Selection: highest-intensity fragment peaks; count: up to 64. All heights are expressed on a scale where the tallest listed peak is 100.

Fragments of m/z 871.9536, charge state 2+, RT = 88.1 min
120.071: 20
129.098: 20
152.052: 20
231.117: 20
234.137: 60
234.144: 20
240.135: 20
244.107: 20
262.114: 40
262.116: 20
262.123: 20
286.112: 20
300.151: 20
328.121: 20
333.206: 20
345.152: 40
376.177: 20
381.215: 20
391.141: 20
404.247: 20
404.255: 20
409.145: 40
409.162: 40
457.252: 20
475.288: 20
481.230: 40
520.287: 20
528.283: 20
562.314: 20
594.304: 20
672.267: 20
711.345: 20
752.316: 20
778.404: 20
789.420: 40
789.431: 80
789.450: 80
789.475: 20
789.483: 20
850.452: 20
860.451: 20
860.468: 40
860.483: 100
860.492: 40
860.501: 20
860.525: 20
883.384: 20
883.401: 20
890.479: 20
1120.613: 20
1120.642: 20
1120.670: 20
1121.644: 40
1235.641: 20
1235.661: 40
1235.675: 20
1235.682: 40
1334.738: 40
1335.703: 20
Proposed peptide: NFM(ox)VDFLAGGLSAAVSK
Confidence in the match: very strong
Alternatives: none in contention
Mods: oxidation on M3
Calculated monoisotopic mass: 1741.8709 Da
Explained intensity: 30%
Backbone bonds with an ion: 10 of 16
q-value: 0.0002
Protein: ADP,ATP carrier protein (ABT, P27080)
Location: 7-23
Taxon: Chlamydomonas reinhardtii
Observed mass: 1741.893 Da
Order not fixed by the main ion series: N1-F2, F6-L7, G9-L11, A14-V15, S16-K17
What each peak is: 234.144 is y2, 244.107 is b2-H2O, 262.116 is b2, 391.141 is b3-H2O, 404.247 is y4, 409.162 is b3, 475.288 is y5, 562.314 is y6, 752.316 is b6-H2O, 789.450 is y9, 860.483 is y10, 883.401 is b7, 1120.642 is y12, 1235.661 is y13, 1334.738 is y14

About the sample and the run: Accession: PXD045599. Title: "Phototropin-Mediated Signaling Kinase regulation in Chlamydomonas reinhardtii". organism=Chlamydomonas reinhardtii. Enzymatic digestion was performed using trypsin. The peptides were measured on TripleTOF 5600.